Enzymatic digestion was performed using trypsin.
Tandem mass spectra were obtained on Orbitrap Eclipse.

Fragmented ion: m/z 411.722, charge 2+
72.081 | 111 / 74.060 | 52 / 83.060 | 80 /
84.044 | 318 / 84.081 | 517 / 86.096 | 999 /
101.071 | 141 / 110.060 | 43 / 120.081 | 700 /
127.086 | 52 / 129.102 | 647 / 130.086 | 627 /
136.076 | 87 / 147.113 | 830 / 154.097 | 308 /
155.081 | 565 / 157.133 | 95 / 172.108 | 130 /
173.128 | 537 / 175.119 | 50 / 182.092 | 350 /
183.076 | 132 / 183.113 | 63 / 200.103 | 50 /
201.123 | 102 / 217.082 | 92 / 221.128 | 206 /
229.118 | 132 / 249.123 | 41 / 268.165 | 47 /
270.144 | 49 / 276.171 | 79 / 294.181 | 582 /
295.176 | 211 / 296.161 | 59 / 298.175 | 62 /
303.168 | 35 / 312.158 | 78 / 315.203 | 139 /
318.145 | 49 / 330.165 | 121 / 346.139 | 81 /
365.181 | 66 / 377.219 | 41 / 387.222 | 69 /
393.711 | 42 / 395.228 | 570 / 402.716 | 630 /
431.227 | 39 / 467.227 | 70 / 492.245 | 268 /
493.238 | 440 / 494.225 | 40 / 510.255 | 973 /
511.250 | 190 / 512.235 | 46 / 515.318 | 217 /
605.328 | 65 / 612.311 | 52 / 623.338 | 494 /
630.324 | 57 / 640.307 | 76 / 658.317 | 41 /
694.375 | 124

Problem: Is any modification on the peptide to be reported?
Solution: No, nothing to report.

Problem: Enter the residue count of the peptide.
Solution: The peptide is 7 residues long.

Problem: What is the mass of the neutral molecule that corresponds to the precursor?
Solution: 821.429 Da, the result of (m/z minus 1.00728) times 2.

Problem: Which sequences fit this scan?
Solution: QALDTFK
P(correct): 99%
Alternative assignments: none

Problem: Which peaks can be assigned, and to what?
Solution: 147.113 [y1], 294.181 [y2], 395.228 [y3], 510.255 [y4], 623.338 [y5], 694.375 [y6], 200.103 [b2], 129.102 [y1-H2O], 130.086 [y1-NH3], 276.171 [y2-H2O], 377.219 [y3-H2O], 492.245 [y4-H2O], 605.328 [y5-H2O], 303.168 [y5-H2O^2], 182.092 [b2-H2O], 183.076 [b2-NH3], 295.176 [b3-H2O], 296.161 [b3-NH3], 511.250 [b5-H2O], 512.235 [b5-NH3], 658.317 [b6-H2O], 101.071 [a1], 172.108 [a2], 402.716 [parent-H2O^2], 201.123 [internal LD-CO], 217.082 [internal DT], 221.128 [internal TF-CO], 229.118 [internal LD], 249.123 [internal TF], 312.158 [internal LDT-H2O], 330.165 [internal LDT], 74.060 [T immonium], 84.044 [Q-NH3 immonium], 84.081 [K-NH3 immonium], 86.096 [L/I immonium], 120.081 [F immonium]

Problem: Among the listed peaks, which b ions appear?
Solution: b2.

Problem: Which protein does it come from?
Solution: Protein FATTY ACID EXPORT 3, chloroplastic (KIW84_033921, A0A9D4XY60, Pisum sativum), residues 93 to 99; it is shared, with other genes numbering 1.

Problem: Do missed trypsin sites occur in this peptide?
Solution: Zero missed sites.

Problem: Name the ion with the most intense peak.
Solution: m/z 86.096: L/I immonium, the immonium ion of leucine or isoleucine.